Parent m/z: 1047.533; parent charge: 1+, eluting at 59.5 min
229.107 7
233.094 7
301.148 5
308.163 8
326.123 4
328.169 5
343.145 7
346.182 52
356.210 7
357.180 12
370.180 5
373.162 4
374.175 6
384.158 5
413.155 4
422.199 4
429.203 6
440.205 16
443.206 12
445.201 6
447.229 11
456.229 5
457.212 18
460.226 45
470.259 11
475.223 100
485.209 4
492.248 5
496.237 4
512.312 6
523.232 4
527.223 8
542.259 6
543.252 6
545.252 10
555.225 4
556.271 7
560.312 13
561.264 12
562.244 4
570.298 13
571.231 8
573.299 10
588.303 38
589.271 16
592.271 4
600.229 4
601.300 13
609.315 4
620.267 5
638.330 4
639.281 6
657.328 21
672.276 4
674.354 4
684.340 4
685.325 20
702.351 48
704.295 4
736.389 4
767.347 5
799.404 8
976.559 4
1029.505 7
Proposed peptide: TMIEINPMV, probability 0.60; else MTLELPWSA, probability 0.35
More than one sequence is compatible with the scan.
Measured neutral mass: 1046.526 Da
What each peak is, taking the likeliest candidate: 460.226 (y4), 573.299 (y5), 233.094 (b2), 346.182 (b3), 475.223 (b4), 588.303 (b5), 702.351 (b6), 799.404 (b7), 328.169 (y3-H2O), 443.206 (y4-NH3), 556.271 (y5-NH3), 457.212 (b4-H2O), 570.298 (b5-H2O), 684.340 (b6-H2O), 685.325 (b6-NH3), 447.229 (a4), 560.312 (a5), 674.354 (a6), 1029.505 (prec-H2O), 343.145 (internal NPM), 357.180 (internal EIN), 374.175 (internal MIE), 456.229 (internal INPM), 470.259 (internal IEIN)

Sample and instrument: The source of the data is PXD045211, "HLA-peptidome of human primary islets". Organism(s): Homo sapiens. The study asks how interferon-alpha changes the HLA class I peptide repertoire presented by pancreatic beta cells, relevant to type 1 diabetes. This dataset holds the validation arm: HLA-I-bound peptides eluted from untreated primary human islet preparations from two non-diabetic donors, each injected twice. Take into account that no protease digestion was applied to these peptides. Acquired on timsTOF SCP.